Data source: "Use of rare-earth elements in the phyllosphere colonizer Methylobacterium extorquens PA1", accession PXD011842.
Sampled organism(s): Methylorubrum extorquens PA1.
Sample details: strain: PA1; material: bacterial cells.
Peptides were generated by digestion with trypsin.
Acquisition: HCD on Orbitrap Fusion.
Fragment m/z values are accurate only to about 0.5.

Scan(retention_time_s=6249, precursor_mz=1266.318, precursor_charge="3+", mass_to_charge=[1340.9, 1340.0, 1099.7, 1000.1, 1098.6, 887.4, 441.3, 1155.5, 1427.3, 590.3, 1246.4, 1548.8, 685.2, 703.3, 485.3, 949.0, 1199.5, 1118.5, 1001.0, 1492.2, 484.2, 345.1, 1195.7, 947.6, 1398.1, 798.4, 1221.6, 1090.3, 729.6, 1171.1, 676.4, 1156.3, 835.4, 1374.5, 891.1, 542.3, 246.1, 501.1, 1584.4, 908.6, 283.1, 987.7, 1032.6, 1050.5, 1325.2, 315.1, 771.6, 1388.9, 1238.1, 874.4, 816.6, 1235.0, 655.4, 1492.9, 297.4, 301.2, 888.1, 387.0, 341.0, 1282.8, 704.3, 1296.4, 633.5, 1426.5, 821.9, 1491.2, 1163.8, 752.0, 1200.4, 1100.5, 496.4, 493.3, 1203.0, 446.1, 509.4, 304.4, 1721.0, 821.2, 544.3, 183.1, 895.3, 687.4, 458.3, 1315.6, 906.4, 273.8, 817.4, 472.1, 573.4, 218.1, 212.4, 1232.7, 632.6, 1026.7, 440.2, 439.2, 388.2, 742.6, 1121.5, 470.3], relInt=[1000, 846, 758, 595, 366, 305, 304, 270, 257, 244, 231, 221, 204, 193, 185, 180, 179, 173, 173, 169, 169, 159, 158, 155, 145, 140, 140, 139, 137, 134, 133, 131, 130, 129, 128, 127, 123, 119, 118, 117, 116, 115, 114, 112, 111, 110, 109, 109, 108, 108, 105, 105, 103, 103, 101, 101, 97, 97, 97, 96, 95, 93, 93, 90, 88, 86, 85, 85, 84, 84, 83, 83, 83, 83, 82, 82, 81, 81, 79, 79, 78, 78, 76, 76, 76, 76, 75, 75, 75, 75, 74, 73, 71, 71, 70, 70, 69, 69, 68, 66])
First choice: GGMISWAIMGDPNASLPTPQPVVYRPMFGALGPAVAK, 90%
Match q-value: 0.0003 | Protein: Urease subunit alpha (ureC, A0A1S1P8W5)
Fragment ions:
m/z 485.3: y5
m/z 542.3: y6
m/z 655.4: y7
m/z 1000.1: y19^2
m/z 1098.6: y21^2
m/z 1155.5: y22^2
m/z 1340.0: y26^2
m/z 1491.2: y29^2
m/z 246.1: b3
m/z 446.1: b5
m/z 703.3: b7
m/z 947.6: b9
m/z 949.0: b19^2
m/z 685.2: b7-H2O
m/z 798.4: b8-H2O
m/z 887.4: y17^2 or y26-H2O^3
m/z 704.3: b7+i